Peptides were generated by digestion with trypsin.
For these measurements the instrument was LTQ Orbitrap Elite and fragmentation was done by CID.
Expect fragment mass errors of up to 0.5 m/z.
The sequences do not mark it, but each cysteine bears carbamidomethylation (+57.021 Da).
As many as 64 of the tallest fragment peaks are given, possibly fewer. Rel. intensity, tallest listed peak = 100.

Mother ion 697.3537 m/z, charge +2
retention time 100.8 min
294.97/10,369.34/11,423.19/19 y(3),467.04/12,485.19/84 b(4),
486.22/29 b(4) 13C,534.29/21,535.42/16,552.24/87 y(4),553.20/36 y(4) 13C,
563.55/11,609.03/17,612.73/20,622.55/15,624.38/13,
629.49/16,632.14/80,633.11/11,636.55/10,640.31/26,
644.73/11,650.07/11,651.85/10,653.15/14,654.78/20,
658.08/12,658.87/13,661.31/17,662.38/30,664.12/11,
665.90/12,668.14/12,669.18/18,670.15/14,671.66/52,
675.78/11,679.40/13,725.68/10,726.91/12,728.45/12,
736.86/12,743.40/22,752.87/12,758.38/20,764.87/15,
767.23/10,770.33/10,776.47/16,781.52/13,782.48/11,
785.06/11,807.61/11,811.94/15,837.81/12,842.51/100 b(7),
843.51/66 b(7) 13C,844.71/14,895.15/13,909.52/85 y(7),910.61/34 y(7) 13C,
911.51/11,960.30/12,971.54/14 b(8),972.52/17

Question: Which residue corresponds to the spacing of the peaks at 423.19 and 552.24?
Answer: The two peaks differ by 129.05; this matches glutamate (E), residue mass 129.04.

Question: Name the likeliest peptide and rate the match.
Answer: QNLEPLFEQYI
Estimated confidence: 0.95

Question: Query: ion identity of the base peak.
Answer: The ion observed at m/z 842.51 is b(7). It represents the first 7 residues (QNLEPLF), charge 1+.

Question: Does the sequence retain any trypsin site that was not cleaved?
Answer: The peptide contains none.

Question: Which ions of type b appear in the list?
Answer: b4, b7 and b8.

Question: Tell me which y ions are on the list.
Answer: y3, y4 and y7.